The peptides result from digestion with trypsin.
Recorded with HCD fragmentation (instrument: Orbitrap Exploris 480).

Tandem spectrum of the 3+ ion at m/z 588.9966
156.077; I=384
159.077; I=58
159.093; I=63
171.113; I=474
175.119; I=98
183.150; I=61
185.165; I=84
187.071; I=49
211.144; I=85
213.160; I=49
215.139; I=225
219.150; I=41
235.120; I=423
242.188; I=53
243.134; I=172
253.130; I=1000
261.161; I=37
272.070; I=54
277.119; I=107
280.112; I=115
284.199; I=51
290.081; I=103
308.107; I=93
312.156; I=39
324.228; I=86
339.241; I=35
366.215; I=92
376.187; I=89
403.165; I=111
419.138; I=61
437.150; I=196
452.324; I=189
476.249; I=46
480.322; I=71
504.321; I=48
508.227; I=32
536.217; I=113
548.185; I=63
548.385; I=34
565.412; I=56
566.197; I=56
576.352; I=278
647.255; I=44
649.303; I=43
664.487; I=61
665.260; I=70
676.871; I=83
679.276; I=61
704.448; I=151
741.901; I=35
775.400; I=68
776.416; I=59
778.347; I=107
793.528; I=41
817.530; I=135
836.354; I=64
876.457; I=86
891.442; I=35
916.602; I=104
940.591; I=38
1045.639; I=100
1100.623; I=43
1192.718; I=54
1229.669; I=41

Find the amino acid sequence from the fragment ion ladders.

The precursor's neutral mass is 1763.968 Da, given m/z 588.9966 and charge 3+.

With water plus a proton (19.018) as the starting point, the y ladder from the C-terminus reads:
y1 156.077: +137.059 = H
y2 253.130: +97.053 = P
y3 366.215: +113.085 = L/I
y5 576.352: +210.137 = a gap that fits L/I + P (order open)
y6 704.448: +128.096 = K
y7 817.530: +113.082 = L/I
y8 916.602: +99.072 = V
y9 1045.639: +129.037 = E
y10 1192.718: +147.079 = F
Last y ion to MH+: 572.26 = a gap (residues unknown)

Reading the b ions from the N-terminus, with a proton (1.007) as the start:
b2 171.113: +170.106 = a gap that fits A + V, or G + L/I (order open)
b3 284.199: +113.086 = L/I

Joining the ladders at b 284.199 and y 1192.718: 289.07 = a gap that fits C(+57.02) + E (order open)

Reading, N- to C-terminus: [170.106 Da]L[289.07 Da]FEVLK[210.137 Da]LPH (unresolved stretches are given as masses). Any L could be I.

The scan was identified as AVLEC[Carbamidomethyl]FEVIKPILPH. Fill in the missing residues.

AV weighs 170.106, for the gap of 170.106.
EC[Carbamidomethyl] weighs 289.073, for the gap of 289.07.
PI weighs 210.137, for the gap of 210.137.
Peptide mass: 1763.964 Da (calculated).

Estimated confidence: 99%
Peak labels: 156.08 -> y1+, 171.11 -> b2+, 183.15 -> internal PI-CO, 185.17 -> internal VL-CO, 211.14 -> internal PI, 213.16 -> internal VL, 215.14 -> internal LE-CO, 235.12 -> y2-H2O+, 242.19 -> internal IK, 243.13 -> internal LE, 253.13 -> y2+, 272.07 -> internal EC[Carbamidomethyl]-H2O, 277.12 -> internal FE, 280.11 -> internal C[Carbamidomethyl]F-CO, 284.20 -> b3+, 290.08 -> internal EC[Carbamidomethyl], 308.11 -> internal C[Carbamidomethyl]F, 324.23 -> internal PIL, 339.24 -> internal IKP, 366.22 -> y3+, 376.19 -> internal FEV, 403.17 -> internal LEC[Carbamidomethyl], 419.14 -> internal EC[Carbamidomethyl]F-H2O, 437.15 -> internal EC[Carbamidomethyl]F, 452.32 -> internal IKPI, 536.22 -> internal C[Carbamidomethyl]FEV, 576.35 -> y5+, 676.87 -> y11++, 704.45 -> y6+, 817.53 -> y7+, 916.60 -> y8+, 1045.64 -> y9+, 1192.72 -> y10+